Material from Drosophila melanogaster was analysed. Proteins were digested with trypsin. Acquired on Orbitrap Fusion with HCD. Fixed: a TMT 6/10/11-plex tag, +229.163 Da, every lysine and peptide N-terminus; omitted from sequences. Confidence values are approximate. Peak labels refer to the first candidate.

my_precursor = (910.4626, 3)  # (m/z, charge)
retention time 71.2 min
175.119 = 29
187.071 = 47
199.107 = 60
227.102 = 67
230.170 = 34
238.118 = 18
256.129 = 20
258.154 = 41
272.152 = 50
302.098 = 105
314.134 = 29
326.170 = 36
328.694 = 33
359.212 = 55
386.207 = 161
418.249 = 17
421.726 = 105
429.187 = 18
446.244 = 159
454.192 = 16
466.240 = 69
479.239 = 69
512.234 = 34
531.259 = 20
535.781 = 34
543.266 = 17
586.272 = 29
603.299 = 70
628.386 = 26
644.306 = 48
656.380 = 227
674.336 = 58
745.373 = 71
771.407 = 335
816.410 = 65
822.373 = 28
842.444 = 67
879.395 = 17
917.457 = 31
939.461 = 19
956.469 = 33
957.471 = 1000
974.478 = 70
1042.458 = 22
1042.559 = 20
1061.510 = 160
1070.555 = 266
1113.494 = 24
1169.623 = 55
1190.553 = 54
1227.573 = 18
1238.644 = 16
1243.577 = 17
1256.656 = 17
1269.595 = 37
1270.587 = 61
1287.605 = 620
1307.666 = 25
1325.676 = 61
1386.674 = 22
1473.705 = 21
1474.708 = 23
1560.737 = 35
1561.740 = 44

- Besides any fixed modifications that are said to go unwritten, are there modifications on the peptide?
  No.

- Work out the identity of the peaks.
  175.12	y1
466.24	y4
603.30	y5
674.34	y6
745.37	y7
816.41	y8
917.46	y9
974.48	y10
1061.51	y11
531.26	y11++
1190.55	y12
1287.61	y13
644.31	y13++
1386.67	y14
1473.71	y15
1560.74	y16
359.21	b1
446.24	b2
656.38	b4
771.41	b5
842.44	b6
957.47	b7
1070.56	b8
1169.62	b9
1256.66	b10
586.27	y5-NH3
956.47	y10-H2O
1269.60	y13-H2O
1270.59	y13-NH3
939.46	b7-H2O
1238.64	b10-H2O
1325.68	b11-H2O
418.25	a2
628.39	a4
1042.56	a8
187.07	int DA
199.11	int PE-CO
227.10	int PE
302.10	int DAD
314.13	int PES
326.17	int PLD
429.19	int AHGY
512.23	int PLDAD
230.17	whole tag
1474.71	y15 13C
1561.74	y16 13C

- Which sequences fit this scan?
  ESPLDADLVSSVPESGTAAAHGYAR (90%)

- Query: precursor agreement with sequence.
  The error is +5.6 ppm relative to the theoretical m/z of 910.4575.